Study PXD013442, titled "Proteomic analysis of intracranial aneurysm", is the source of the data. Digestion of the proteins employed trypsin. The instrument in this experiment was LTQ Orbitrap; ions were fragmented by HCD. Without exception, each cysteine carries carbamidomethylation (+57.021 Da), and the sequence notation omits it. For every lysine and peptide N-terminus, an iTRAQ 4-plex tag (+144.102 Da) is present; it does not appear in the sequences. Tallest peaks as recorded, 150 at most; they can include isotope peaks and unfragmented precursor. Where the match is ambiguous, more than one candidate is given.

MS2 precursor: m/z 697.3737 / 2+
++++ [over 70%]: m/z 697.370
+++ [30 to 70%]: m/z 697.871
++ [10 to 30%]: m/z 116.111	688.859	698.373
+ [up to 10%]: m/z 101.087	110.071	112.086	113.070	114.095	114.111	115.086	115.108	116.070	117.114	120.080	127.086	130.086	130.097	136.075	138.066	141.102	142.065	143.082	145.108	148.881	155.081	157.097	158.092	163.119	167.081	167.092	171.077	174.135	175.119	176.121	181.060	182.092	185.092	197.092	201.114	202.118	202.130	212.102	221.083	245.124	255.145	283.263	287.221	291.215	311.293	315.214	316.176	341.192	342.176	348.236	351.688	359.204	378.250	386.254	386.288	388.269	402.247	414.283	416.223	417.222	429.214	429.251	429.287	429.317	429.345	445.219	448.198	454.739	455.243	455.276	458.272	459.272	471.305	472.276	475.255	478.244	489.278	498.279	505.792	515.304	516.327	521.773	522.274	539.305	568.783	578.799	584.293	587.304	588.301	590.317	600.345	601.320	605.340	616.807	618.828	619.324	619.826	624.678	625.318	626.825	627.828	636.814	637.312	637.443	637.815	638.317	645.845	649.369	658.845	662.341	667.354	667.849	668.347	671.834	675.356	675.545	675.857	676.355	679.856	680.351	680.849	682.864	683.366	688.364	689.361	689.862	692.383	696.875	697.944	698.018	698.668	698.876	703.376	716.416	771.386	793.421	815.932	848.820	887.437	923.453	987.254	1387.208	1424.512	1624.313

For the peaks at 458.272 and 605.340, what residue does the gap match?
They sit 147.068 apart, and that matches phenylalanine (F) (residue mass 147.068).

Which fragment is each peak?
- y1 +R, 175.119
- y3 +PS, 359.204
- y4 +V, 458.272
- y5 +F, 605.340
- y7 +TS, 793.421
- b3 +RGN, 472.276
- b4 +E, 601.320
- b5^2+ +T, 351.688
- y1-NH3, 158.092
- y2-NH3, 245.124
- y3-H2O, 341.192
- y3-NH3, 342.176
- b4-NH3, 584.293
- b6-H2O, 771.386
- parent-H2O^2+, 688.364
- parent-NH3^2+, 688.859
- parent^2+, 697.370
- R-NH3 immonium, 112.086
- F immonium, 120.080
- intact tag, 145.108
- reporter ion, 114.111
- reporter ion, 115.108
- reporter ion, 116.111
- reporter ion, 117.114
- y1 13C, 176.121
- y4 13C, 459.272
- parent-NH3^2+ 13C, 689.361
- parent-NH3^2+ 13C2, 689.862
- parent^2+ 13C, 697.871
- parent^2+ 13C2, 698.373
- parent^2+ 13C3, 698.876

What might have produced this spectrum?
RGNETSFVPSR
Match probability: 0.90

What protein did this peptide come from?
Myosin-11 (MYH11, P35749), residues 1930 to 1940.

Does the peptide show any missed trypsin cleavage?
Total missed: 1 (after R1).

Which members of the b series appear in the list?
b3, b4 and b5.

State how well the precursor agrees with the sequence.
The calculated m/z comes out at 697.3689, for an error of +6.9 ppm.